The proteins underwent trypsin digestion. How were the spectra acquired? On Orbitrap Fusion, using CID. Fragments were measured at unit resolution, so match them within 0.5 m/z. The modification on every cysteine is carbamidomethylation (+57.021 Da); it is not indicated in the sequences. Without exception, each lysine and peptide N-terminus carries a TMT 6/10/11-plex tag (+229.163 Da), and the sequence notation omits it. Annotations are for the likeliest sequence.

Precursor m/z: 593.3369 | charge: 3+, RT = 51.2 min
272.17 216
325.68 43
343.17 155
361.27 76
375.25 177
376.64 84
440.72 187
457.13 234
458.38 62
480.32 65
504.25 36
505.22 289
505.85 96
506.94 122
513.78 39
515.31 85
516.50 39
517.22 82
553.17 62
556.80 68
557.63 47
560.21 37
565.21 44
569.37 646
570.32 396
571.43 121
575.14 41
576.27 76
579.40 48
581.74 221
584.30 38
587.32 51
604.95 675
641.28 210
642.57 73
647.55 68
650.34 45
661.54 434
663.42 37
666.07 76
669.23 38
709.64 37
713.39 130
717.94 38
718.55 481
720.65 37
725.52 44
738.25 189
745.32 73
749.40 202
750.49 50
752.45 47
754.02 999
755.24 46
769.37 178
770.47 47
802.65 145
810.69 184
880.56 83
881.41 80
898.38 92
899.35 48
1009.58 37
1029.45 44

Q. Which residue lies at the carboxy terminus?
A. Residue: arginine (R).

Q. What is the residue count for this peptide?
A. Length: 14 residues.

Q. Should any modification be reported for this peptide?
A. No modifications to list.

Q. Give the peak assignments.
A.
  272.17 y2
  343.17 y3
  457.13 y4
  641.28 y6
  769.37 y7
  898.38 y8
  1029.45 y9
  515.31 y9(2+)
  480.32 b2
  650.34 b4
  325.68 b4(2+)
  749.40 b5
  375.25 b5(2+)
  880.56 b6
  1009.58 b7
  505.22 b7(2+)
  569.37 b8(2+)
  604.95 b9(2+)
  661.54 b10(2+)
  718.55 b11(2+)
  754.02 b12(2+)
  802.65 b13(2+)
  440.72 b6(2+) or y8-18(2+)
  750.49 b5+i
  770.47 y7+i
  899.35 y8+i

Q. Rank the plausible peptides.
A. HILGVMEQAINAPR
Probability: 99%